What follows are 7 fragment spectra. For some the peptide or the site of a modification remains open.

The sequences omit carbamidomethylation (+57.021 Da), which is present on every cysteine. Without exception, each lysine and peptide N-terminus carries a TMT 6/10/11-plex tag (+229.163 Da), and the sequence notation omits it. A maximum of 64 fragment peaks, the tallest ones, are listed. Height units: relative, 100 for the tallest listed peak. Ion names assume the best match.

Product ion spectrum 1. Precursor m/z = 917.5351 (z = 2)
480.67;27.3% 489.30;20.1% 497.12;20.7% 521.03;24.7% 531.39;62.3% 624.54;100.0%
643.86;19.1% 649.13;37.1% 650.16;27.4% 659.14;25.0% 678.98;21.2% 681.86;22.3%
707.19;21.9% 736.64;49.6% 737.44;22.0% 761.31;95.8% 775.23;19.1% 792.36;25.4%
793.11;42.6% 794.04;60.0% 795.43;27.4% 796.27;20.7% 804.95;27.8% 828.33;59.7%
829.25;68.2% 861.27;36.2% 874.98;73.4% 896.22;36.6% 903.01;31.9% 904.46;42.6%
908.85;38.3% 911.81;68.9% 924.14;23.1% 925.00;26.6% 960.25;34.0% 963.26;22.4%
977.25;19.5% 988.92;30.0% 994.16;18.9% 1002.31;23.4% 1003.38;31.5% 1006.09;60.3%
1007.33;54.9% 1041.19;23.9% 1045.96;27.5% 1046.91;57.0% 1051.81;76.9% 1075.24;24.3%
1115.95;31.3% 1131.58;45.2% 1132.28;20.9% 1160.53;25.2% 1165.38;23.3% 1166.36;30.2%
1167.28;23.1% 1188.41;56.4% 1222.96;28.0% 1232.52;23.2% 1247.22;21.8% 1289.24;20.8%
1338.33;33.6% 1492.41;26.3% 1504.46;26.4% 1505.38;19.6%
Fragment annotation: 497.12 [b(3)], 678.98 [a(5)], 707.19 [b(5)], 794.04 [b(6)], 828.33 [y(8)], 1006.09 [b(8)], 1075.24 [b(9)-H2O]
Interpretation: GPLPLSPDSPATLLAR
Confidence: fairly high
Runners-up: none
Modifications: only the fixed ones
Theoretical neutral mass: 1833.0563 Da
Cleavages seen: 4 of 15
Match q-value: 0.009
Source protein: Potassium/sodium hyperpolarization-activated cyclic nucleotide-gated channel 3 (Hcn3, O88705)

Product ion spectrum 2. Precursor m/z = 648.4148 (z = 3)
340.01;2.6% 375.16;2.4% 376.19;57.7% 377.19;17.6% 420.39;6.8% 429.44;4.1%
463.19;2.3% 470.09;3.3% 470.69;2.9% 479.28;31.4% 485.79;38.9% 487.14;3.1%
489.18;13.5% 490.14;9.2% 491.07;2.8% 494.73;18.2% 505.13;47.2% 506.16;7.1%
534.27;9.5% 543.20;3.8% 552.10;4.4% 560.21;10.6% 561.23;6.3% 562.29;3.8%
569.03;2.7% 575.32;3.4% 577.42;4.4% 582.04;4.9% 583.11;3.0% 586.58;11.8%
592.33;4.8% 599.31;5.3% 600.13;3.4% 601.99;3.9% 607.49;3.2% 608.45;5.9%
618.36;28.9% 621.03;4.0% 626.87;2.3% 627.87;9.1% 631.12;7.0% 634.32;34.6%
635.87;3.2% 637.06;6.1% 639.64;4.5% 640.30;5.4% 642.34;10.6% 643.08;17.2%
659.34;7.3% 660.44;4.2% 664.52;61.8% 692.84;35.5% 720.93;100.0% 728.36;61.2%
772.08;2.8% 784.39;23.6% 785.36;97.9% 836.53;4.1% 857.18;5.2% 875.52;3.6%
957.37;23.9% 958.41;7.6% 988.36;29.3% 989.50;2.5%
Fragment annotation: 376.19 [y(1)], 377.19 [y(1) 13C], 479.28 [b(7)²⁺], 489.18 [y(2) or b(3)], 494.73 [y(7)²⁺], 560.21 [y(3)], 586.58 [b(9)²⁺], 643.08 [b(10)²⁺], 659.34 [y(4)], 692.84 [b(11)²⁺], 728.36 [y(11)²⁺ or b(12)²⁺], 784.39 [b(13)²⁺]
Interpretation: ASTLLLQNTLVALK
Confidence: medium
Runners-up: none

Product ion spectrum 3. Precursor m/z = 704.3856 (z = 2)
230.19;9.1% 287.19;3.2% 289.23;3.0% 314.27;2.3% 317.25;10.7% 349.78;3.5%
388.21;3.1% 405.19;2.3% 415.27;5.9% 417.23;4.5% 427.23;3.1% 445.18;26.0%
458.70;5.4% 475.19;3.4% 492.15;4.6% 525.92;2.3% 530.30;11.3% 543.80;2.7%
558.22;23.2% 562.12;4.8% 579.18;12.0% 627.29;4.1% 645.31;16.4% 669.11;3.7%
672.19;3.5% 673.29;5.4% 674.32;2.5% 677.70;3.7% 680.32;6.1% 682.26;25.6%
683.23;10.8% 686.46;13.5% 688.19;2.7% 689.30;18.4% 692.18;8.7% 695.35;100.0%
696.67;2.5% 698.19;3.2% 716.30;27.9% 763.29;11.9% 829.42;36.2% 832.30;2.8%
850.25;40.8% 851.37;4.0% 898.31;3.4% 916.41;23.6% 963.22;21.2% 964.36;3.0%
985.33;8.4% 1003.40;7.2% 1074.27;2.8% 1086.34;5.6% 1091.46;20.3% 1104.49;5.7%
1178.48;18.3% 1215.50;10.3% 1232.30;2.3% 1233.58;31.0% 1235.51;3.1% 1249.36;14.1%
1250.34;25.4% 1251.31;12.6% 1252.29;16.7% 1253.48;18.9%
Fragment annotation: 289.23 [a(1)], 317.25 [b(1)], 405.19 [y(3)], 417.23 [a(2)], 427.23 [b(2)-H2O], 445.18 [b(2)], 475.19 [y(4)-NH3], 492.15 [y(4)], 530.30 [a(3)], 558.22 [b(3)], 562.12 [y(5)-NH3], 579.18 [y(5)], 627.29 [b(4)-H2O], 645.31 [b(4)], 692.18 [y(6)], 695.35 [precursor-H2O²⁺], 716.30 [b(5)], 763.29 [y(7)], 829.42 [b(6)], 832.30 [y(8)-H2O], 850.25 [y(8)], 851.37 [y(8) 13C], 916.41 [b(7)], 1003.40 [b(8)], 1091.46 [y(10)], 1104.49 [b(9)], 1215.50 [b(10)-H2O], 1233.58 [b(10)]
Interpretation: SQISALSSTER
Confidence: high
Runners-up: none
Modifications: only the fixed ones
Theoretical neutral mass: 1406.7568 Da
Cleavages seen: 10 of 10
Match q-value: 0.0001
Source protein: Macoilin (Maco1, Q7TQE6)

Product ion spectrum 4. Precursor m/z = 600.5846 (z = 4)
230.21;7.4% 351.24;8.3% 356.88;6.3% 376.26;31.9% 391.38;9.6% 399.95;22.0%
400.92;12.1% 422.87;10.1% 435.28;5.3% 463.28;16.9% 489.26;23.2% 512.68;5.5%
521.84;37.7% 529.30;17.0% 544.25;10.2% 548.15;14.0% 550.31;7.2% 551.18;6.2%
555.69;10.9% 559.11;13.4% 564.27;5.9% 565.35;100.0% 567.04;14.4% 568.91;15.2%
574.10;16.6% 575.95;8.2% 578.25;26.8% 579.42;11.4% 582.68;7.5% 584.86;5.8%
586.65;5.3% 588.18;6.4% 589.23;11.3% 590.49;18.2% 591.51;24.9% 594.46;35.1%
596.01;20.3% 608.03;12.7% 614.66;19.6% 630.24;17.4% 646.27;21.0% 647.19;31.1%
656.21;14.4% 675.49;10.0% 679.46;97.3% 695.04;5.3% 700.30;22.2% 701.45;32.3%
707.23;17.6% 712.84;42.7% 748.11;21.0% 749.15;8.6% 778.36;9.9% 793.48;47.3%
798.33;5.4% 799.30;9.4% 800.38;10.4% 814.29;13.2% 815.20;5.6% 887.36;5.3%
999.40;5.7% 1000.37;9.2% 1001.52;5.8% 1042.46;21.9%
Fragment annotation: 376.26 [y(1)], 422.87 [y(5)²⁺], 463.28 [y(2)], 512.68 [y(7)-H2O²⁺], 521.84 [y(7)²⁺], 565.35 [b(11)³⁺], 578.25 [y(3)], 579.42 [y(3) 13C], 596.01 [precursor-H2O⁴⁺], 630.24 [b(4)], 679.46 [b(8)²⁺], 695.04 [y(14)³⁺], 700.30 [y(8)²⁺], 701.45 [b(5)], 707.23 [y(4)], 778.36 [b(10)²⁺], 793.48 [y(9)²⁺], 814.29 [b(6)], 815.20 [b(6) 13C], 1000.37 [b(7)], 1001.52 [b(7) 13C], 1042.46 [y(7)]
Interpretation: SPSEALWKPTHEDSK
Confidence: high
Runners-up: none
Modifications: only the fixed ones
Theoretical neutral mass: 2398.3101 Da
Cleavages seen: 11 of 14
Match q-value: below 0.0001
Source protein: General transcription factor 3C polypeptide 4 (Gtf3c4, Q8BMQ2)

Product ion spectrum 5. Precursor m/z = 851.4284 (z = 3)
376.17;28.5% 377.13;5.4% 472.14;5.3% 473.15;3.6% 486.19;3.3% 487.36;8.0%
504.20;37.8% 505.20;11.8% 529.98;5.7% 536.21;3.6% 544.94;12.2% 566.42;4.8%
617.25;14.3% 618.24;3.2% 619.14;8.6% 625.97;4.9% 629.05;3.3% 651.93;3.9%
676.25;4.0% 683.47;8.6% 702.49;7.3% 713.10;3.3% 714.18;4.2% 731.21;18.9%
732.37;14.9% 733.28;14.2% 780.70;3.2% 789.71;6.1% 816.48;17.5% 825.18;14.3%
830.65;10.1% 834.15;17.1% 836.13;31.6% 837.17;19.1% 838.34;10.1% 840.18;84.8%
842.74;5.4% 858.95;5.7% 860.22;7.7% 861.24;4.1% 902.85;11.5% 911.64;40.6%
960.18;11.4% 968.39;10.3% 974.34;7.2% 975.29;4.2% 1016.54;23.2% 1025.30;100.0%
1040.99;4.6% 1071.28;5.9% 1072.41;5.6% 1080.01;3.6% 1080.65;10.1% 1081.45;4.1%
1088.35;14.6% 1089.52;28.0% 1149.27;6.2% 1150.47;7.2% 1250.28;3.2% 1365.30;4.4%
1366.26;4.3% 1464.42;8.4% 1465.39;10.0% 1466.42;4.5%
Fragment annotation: 376.17 [y(1)], 377.13 [y(1) 13C], 472.14 [b(2)], 486.19 [y(2)-H2O], 504.20 [y(2)], 505.20 [y(2) 13C], 544.94 [y(7)²⁺], 617.25 [y(3)], 618.24 [y(3) 13C], 619.14 [b(3)], 651.93 [y(9)²⁺], 676.25 [b(4)], 683.47 [b(10)²⁺], 702.49 [y(10)²⁺], 714.18 [y(4)-NH3], 731.21 [y(4)], 780.70 [b(12)-H2O²⁺], 789.71 [b(12)²⁺], 836.13 [b(5)], 837.17 [b(5) 13C], 858.95 [y(13)²⁺], 860.22 [y(5)], 861.24 [y(5) 13C], 911.64 [b(14)²⁺], 968.39 [b(15)²⁺], 974.34 [y(6)], 975.29 [y(6) 13C], 1025.30 [b(16)²⁺], 1040.99 [y(16)²⁺], 1080.01 [b(17)-H2O²⁺], 1088.35 [y(7)], 1149.27 [b(8)], 1250.28 [b(9)], 1365.30 [b(10)], 1366.26 [b(10) 13C], 1464.42 [b(11)]
Interpretation: ELFGCPSETDVNNENLQK
Confidence: high
Runners-up: none
Modifications: only the fixed ones
Theoretical neutral mass: 2551.2630 Da
Cleavages seen: 14 of 17
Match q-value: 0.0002
Source protein: Xylosyl- and glucuronyltransferase LARGE1 (Large1, Q9Z1M7)

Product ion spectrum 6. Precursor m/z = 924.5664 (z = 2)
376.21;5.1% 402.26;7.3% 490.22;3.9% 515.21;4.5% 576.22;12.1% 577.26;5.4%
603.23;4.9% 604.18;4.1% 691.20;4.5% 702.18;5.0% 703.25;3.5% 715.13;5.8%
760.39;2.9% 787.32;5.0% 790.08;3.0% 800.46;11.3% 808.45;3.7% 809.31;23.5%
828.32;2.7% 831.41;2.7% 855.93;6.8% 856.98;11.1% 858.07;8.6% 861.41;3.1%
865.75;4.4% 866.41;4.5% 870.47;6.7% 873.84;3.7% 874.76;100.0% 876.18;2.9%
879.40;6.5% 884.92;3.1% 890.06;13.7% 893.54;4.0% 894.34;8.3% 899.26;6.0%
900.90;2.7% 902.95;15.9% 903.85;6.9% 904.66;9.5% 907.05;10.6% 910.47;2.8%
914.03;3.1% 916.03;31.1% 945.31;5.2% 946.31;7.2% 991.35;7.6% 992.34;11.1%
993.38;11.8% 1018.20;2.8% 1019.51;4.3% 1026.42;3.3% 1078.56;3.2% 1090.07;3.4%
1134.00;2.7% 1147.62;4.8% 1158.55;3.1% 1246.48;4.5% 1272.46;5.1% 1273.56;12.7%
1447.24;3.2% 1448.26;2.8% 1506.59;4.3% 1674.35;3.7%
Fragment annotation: 376.21 [y(1)], 490.22 [b(2)], 576.22 [y(3)], 577.26 [y(3) 13C], 603.23 [b(3)], 916.03 [precursor-H2O²⁺]
Interpretation: LFLVQDLVDSLK
Confidence: fairly high
Runners-up: none
Modifications: only the fixed ones
Theoretical neutral mass: 1847.1174 Da
Cleavages seen: 4 of 11
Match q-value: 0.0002
Source protein: Reticulon-1 (Rtn1, Q8K0T0)

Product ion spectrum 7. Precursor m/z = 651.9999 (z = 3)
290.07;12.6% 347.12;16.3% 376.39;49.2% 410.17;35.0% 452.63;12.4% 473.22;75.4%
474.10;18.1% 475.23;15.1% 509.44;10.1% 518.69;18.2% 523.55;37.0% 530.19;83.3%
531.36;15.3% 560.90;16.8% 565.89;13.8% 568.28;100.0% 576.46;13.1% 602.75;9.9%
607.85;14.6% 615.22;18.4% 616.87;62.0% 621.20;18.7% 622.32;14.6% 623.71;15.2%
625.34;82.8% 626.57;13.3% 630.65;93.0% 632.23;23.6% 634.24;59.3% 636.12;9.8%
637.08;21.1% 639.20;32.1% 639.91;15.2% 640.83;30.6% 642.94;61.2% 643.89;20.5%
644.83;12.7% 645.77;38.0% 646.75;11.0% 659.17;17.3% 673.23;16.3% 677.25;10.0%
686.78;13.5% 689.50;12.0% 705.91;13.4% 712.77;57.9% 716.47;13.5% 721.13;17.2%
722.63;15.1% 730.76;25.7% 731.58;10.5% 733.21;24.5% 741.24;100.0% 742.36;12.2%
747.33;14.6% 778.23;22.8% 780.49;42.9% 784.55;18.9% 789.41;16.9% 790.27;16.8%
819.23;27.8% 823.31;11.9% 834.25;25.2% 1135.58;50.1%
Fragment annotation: 376.39 [y(1)], 410.17 [y(5)²⁺], 473.22 [y(2)], 474.10 [y(2) 13C], 518.69 [b(7)²⁺], 530.19 [y(3)], 531.36 [y(3) 13C], 560.90 [y(8)²⁺], 568.28 [b(8)²⁺], 639.20 [b(9)-H2O²⁺], 659.17 [y(4)], 712.77 [b(10)²⁺], 721.13 [b(4)], 741.24 [b(11)²⁺], 819.23 [y(5)], 834.25 [b(5)], 1135.58 [b(8)]
Interpretation: SCLMLSDVCEGPK
Confidence: high
Runners-up: none
Modifications: only the fixed ones
Theoretical neutral mass: 1952.9775 Da
Cleavages seen: 8 of 12
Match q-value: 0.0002

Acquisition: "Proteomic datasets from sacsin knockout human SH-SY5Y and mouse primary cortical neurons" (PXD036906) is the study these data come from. Sample species: Mus musculus. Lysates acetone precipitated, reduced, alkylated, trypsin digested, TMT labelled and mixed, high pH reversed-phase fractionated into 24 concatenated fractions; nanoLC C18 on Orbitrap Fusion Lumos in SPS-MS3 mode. Protease: trypsin. Ion dissociation was performed by CID. Fragment m/z values are accurate only to about 0.5.